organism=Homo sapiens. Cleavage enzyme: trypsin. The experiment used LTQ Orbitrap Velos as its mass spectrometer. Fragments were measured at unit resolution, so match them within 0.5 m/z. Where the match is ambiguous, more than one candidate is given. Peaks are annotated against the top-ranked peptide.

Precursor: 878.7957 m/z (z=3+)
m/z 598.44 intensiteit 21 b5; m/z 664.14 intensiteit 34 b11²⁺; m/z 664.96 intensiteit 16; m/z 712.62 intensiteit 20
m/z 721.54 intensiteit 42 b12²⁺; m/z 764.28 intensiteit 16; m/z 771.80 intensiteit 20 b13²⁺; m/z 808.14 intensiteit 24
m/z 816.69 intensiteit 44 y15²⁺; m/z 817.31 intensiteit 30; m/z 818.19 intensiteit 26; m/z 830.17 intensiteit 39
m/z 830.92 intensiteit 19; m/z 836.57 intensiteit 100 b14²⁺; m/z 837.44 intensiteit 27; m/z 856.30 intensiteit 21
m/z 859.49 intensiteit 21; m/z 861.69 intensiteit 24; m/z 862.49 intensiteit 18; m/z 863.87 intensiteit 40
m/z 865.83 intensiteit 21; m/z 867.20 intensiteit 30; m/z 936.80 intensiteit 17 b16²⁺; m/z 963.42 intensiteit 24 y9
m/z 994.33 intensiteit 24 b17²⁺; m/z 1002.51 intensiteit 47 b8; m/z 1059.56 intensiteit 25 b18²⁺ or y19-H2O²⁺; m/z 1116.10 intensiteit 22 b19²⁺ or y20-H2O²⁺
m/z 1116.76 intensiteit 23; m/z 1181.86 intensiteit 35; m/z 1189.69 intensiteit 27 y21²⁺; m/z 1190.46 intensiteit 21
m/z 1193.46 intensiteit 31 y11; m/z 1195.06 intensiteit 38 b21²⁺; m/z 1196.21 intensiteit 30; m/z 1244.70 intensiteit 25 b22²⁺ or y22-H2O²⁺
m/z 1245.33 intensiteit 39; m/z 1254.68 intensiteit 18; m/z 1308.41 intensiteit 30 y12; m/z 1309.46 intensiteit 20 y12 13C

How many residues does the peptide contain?
Peptide length = 23 residues.

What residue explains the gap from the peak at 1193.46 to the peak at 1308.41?
The distance between the peaks is 114.95, which fits the residue mass of aspartate (D), 115.03.

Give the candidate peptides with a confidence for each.
  KKEIVKFEPQVDTEAEDMISAVK	0.99

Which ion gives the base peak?
Identity of m/z 836.57: b14²⁺ - the first 14 residues (KKEIVKFEPQVDTE), charge 2+.

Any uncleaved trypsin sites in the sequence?
The missed-cleavage count is 3, with no cut after K1, K2 and K6.

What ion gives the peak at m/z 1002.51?
m/z 1002.51 is labelled b8, which refers to the first 8 residues (KKEIVKFE), charge 1+.